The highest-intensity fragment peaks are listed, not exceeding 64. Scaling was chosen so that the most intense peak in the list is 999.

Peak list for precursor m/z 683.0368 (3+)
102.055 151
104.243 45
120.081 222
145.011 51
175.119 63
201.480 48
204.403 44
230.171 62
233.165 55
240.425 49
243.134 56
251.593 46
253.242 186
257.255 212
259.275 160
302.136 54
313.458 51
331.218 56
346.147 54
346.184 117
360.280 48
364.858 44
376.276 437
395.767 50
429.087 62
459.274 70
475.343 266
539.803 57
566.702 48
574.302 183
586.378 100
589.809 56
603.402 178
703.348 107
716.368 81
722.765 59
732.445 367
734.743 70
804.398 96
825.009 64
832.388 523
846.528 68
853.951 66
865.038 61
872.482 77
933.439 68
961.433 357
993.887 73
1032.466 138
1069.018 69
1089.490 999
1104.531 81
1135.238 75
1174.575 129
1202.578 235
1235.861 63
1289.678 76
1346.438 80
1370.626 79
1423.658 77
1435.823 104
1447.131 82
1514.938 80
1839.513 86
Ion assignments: 102.055 imm E, 230.171 intact tag, 243.134 internal-LE, 331.218 b1, 376.276 y1, 459.274 b2, 475.343 y2, 574.302 b3, 586.378 y3-NH3, 603.402 y3, 703.348 b4, 732.445 y4, 804.398 a5, 832.388 b5, 933.439 a6, 961.433 b6, 1032.466 b7, 1089.490 b8, 1174.575 a9, 1202.578 b9
Proposed sequence: [+229.1629]-TQDEEEAGLLEQVK[+229.1629]
Probability correct: 99%
Other contenders: none found
Theoretical neutral mass: 2046.0887 Da; Share of listed intensity explained: 57%; Bonds covered: 13 of 13; Protein: Exportin-2 (MGAL_10B051738, A0A8B6FRK3); Position in protein: 256-269; Precursor neutral mass: 2046.089 Da

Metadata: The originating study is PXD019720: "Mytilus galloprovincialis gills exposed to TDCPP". Sample organism: Mytilus galloprovincialis. Conditions of this sample: run type: fraction series; material: gills; mixed conditions: control, solvent control (acetone) and TDCPP 10 µg/L at 7 and 28 days; extract: high pH reversed-phase peptide fraction; fraction: fraction 1. Enzymatic digestion was performed using trypsin. Instrument for these spectra: LTQ Orbitrap Elite.